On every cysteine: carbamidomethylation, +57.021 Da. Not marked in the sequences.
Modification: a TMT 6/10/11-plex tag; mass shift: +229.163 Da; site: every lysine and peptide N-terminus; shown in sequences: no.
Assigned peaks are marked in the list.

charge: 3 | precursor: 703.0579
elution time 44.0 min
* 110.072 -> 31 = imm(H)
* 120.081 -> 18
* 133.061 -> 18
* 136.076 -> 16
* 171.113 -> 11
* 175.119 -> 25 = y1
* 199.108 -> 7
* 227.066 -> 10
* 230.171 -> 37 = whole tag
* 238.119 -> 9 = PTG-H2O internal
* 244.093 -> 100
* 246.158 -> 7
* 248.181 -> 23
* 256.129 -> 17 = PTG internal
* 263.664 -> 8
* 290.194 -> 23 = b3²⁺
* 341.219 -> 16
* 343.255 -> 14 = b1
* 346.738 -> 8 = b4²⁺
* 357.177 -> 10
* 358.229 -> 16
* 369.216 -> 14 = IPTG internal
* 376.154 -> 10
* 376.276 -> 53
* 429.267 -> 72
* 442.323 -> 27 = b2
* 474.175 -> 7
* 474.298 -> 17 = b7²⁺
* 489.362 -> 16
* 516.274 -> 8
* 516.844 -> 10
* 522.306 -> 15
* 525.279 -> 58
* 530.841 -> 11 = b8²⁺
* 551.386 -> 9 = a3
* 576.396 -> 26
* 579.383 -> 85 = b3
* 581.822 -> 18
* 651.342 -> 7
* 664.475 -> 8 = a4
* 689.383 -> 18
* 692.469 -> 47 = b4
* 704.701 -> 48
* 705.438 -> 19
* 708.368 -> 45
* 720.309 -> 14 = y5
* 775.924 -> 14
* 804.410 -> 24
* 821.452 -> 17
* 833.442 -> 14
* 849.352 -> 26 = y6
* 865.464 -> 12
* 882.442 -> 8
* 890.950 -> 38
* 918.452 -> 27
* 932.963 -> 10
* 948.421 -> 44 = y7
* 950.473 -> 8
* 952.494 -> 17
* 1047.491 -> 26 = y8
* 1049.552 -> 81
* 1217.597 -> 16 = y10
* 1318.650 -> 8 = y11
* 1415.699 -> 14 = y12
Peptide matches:
#1 LVHIPTGLVVECQQER - 99%
Modifications: only the fixed ones
Molecular formula: C89[13C]4H156N25[15N]O27S
Monoisotopic mass: 2106.1458 Da
Precursor error: +2.9 ppm
Cleavages seen: 12 of 15
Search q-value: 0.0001
Source protein: RCG37077, isoform CRA_b (Mtrf1, A6HTZ0)
Location: 325-340
Protein's organism: Rattus norvegicus

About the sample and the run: Sample: Rattus norvegicus. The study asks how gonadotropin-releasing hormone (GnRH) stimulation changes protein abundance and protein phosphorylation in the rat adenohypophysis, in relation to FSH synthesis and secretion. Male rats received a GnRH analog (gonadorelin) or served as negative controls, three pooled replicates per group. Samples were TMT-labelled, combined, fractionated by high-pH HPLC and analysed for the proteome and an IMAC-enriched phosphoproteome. Experimental condition: material: adenohypophysis; multiplexed conditions: negative control and GnRH (gonadorelin) treated. The peptides come from proteins digested with trypsin. The spectra come from Q Exactive HF, and fragmentation was by HCD.